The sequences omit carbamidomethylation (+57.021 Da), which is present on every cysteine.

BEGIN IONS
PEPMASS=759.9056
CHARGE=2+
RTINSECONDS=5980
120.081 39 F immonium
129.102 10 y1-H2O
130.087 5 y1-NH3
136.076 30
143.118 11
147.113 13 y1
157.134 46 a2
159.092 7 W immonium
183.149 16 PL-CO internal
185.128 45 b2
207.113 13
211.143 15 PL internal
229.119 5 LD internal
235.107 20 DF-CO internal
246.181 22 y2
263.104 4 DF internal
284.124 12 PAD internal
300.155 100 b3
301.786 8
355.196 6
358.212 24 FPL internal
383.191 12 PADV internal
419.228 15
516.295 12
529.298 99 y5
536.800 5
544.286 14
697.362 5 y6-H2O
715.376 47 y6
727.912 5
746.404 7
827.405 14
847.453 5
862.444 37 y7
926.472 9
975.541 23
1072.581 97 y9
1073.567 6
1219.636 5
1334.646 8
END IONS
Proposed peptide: ALDFPLFWPADVK [99%]
Chemical formula: C76H107N15O18 | Calculated monoisotopic mass: 1517.7919 Da | Mass error: +3.2 ppm | Explained intensity: 78% | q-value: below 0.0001 | Neutral mass: 1517.797 Da | Residues the ladder does not order: A1-L2, P5-L6, P9-D11

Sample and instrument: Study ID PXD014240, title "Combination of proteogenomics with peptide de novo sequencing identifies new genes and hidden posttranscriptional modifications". In terms of species, the sample is from Sordaria macrospora. Sample details: strain: R19027 (wild type); genotype: wild type; genome: PRJNA391581; material: mycelium; time: 7 days; medium: BMM liquid medium; method: trypsin digestion, pH 8. Protein cleavage by trypsin.